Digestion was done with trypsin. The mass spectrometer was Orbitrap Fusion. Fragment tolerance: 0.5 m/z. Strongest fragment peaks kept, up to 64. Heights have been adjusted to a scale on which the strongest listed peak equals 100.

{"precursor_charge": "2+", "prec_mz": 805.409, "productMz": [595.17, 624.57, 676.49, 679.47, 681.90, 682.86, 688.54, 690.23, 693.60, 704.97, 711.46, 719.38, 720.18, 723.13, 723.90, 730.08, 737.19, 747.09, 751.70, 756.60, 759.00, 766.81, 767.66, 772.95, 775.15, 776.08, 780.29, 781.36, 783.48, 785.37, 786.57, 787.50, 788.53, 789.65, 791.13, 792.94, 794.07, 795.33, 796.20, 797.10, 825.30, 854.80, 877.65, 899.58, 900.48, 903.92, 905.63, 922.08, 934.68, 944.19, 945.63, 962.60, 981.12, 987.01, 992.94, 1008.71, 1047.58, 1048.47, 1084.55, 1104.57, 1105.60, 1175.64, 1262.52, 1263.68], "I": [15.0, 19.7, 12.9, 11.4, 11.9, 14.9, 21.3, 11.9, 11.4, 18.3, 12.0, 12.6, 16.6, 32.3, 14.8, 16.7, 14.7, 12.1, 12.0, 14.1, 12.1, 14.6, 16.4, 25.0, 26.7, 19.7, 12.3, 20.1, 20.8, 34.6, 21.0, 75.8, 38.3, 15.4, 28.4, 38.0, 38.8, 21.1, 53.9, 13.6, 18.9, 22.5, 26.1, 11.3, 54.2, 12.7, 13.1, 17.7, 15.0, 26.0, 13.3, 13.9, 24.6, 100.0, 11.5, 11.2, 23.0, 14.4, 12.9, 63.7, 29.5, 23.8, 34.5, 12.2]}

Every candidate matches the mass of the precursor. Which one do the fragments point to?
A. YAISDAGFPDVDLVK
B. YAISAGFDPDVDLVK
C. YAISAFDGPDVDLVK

The answer is B. Matched b and y ions: 7 for A, 10 for B and 8 for C.

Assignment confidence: very strong, 99%
Annotation: [(688.54, "y6 or y13^2"), (785.37, "y7"), (796.20, "precursor-18^2"), (825.30, "b8"), (900.48, "y8"), (1047.58, "y9"), (1048.47, "y9 M+1"), (1104.57, "y10"), (1105.60, "y10 M+1"), (1175.64, "y11"), (1262.52, "y12"), (1263.68, "y12 M+1")]